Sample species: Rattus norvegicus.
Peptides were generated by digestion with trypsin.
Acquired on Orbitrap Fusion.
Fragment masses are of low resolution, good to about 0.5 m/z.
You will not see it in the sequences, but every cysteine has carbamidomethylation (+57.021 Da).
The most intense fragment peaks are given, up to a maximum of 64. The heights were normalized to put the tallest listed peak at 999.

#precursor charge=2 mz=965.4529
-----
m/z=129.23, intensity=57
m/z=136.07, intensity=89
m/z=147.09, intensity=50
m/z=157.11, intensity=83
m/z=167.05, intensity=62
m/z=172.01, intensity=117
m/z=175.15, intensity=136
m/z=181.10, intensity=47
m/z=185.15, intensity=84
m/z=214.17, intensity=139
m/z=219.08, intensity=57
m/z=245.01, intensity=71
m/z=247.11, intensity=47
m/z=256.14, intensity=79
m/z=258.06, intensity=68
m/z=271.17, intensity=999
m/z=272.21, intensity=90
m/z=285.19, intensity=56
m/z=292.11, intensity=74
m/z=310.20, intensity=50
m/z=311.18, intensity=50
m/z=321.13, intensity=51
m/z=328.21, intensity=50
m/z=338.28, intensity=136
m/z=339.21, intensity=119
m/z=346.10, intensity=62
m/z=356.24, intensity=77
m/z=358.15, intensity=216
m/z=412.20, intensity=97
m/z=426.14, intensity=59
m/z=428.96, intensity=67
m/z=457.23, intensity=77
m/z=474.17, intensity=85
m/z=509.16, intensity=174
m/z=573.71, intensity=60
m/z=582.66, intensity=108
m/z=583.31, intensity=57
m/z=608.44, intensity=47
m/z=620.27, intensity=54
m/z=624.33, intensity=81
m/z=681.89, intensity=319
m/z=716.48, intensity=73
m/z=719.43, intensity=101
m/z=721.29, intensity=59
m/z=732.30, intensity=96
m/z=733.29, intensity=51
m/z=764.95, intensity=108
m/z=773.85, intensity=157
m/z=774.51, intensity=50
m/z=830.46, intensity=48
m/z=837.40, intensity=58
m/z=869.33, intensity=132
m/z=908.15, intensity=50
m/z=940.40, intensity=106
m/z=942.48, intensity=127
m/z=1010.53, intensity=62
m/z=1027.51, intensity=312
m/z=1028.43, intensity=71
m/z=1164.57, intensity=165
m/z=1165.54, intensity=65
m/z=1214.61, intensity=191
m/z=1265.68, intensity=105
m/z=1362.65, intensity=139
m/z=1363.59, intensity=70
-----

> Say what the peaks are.
175.15 -> y1, 338.28 -> y2, 732.30 -> y5, 869.33 -> y6, 940.40 -> y7, 1027.51 -> y8, 1164.57 -> y9, 582.66 -> y9^2, 1265.68 -> y10, 1362.65 -> y11, 681.89 -> y11^2, 773.85 -> y13^2, 830.46 -> y14^2, 214.17 -> b2, 271.17 -> b3, 157.11 -> y1-H2O, 321.13 -> y2-NH3, 1010.53 -> y8-NH3, 624.33 -> y10-H2O^2, 764.95 -> y13-H2O^2, 356.24 -> a4, 136.07 -> Imm-Y, 733.29 -> y5 M+1, 1028.43 -> y8 M+1, 1165.54 -> y9 M+1, 1363.59 -> y11 M+1

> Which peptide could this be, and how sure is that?
VNGLPSPTHSAHCSFYR
ID confidence: very strong, 99%

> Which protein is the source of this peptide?
RCG50095 (rCG_50095, A6JVF0), residues 27 to 43 (not unique: other genes encoding it, 1).

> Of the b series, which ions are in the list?
b2 and b3.

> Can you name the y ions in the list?
y1, y2, y5, y6, y7, y8, y9, y10, y11, y13 and y14.